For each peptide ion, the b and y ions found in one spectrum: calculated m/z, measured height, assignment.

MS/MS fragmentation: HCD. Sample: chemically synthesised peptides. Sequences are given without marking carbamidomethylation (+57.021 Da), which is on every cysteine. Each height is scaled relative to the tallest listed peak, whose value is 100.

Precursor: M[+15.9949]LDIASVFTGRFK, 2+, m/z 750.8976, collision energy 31
147.1128 (13) "y1"
261.1267 (71) "b2"
294.1812 (6) "y2"
376.1537 (99) "b3"
450.2823 (3) "y3"
489.2378 (29) "b4"
506.7823 (5) "y9^2+"
507.3038 (18) "y4"
560.2748 (16) "b5"
563.3244 (9) "y10^2+"
604.3106 (1) "b11^2+"
608.3515 (25) "y5"
620.8379 (11) "y11^2+"
647.3069 (5) "b6"
677.3799 (5) "y12^2+"
755.4199 (67) "y6"
854.4883 (30) "y7"
941.5203 (86) "y8"
1012.5574 (100) "y9"
1125.6415 (32) "y10"
1207.6140 (3) "b11"
1240.6685 (44) "y11"
1353.7526 (4) "y12"

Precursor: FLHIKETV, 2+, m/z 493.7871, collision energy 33
110.0706 (53) "imm(H)"
118.0863 (17) "y1"
219.1339 (36) "y2"
261.1598 (11) "b2"
363.7109 (100) "y6^2+"
398.2187 (60) "b3"
420.2529 (12) "y7^2+"
435.2476 (7) "b7^2+"
476.2715 (56) "y4"
511.3027 (12) "b4"
589.3555 (32) "y5"
726.4145 (52) "y6"
768.4403 (11) "b6"
869.4880 (5) "b7"

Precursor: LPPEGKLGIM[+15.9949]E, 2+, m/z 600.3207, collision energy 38
148.0604 (11) "y1"
211.1441 (52) "b2"
295.0958 (51) "y2"
308.1969 (1) "b3"
396.7343 (5) "b8^2+"
408.1799 (5) "y3"
465.2014 (4) "y4"
495.2522 (82) "y9^2+"
543.7786 (100) "y10^2+"
578.2854 (19) "y5"
622.3559 (4) "b6"
706.3804 (7) "y6"
763.4019 (34) "y7"
792.4614 (15) "b8"
892.4445 (21) "y8"
989.4972 (88) "y9"
1086.5499 (3) "y10"

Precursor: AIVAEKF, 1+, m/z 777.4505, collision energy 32
185.1284 (72) "b2"
284.1969 (100) "b3"
294.1812 (89) "y2"
355.2340 (48) "b4"
423.2238 (25) "y3"
484.2766 (22) "b5"
494.2609 (31) "y4"
593.3293 (24) "y5"
612.3715 (8) "b6"